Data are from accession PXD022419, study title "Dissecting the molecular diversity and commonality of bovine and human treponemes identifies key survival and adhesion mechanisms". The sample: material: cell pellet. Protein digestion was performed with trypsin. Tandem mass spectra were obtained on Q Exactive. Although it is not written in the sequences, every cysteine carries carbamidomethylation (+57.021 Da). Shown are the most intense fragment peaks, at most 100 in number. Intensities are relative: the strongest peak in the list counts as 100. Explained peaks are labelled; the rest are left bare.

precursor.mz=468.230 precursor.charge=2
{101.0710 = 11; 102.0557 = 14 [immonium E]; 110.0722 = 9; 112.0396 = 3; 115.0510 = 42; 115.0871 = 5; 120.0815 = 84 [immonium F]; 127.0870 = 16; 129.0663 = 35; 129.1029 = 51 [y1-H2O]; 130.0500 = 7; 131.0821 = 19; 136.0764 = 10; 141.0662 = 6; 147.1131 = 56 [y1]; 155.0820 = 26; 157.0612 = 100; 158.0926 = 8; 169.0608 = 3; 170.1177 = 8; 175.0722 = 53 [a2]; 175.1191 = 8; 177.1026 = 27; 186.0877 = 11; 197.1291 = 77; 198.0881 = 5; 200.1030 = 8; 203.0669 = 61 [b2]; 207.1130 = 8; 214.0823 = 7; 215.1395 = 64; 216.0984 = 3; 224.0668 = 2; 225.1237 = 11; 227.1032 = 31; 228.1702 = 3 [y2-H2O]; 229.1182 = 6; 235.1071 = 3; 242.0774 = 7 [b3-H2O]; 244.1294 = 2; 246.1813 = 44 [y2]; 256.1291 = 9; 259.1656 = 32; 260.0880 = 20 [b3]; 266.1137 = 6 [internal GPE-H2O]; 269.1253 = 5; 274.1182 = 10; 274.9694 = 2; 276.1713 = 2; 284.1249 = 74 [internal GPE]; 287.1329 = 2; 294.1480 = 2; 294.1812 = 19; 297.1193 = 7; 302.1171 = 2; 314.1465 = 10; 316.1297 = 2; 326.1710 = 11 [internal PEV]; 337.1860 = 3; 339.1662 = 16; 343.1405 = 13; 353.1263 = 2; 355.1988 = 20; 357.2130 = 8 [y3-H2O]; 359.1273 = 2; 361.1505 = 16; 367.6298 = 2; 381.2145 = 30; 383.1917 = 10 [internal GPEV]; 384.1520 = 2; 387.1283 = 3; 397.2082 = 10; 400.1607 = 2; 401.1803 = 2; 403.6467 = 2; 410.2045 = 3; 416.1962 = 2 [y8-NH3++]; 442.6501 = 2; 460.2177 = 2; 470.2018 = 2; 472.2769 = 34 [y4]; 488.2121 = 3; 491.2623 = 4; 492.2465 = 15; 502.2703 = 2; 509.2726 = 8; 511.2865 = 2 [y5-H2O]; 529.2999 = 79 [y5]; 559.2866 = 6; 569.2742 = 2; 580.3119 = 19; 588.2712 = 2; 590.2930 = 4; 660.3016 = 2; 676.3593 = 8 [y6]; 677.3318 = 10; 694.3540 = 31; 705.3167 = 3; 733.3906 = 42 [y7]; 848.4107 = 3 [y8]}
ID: SDGFGPEVK (confident, 99%)
Chemical formula: C41H62N10O15
Calculated mass: 934.4396 Da
Bond coverage: 7 of 8
From protein: Glutamyl-tRNA(Gln) amidotransferase subunit A (gatA, A0A0B7GXQ5)
Order not shown by the fragments: P6-E7
Another precursor seems to contribute: EINAQSFK (2+), giving y2 at 294.1812; y3 at 381.2145; y4 at 509.2726; y5 at 580.3119; y6 at 694.3540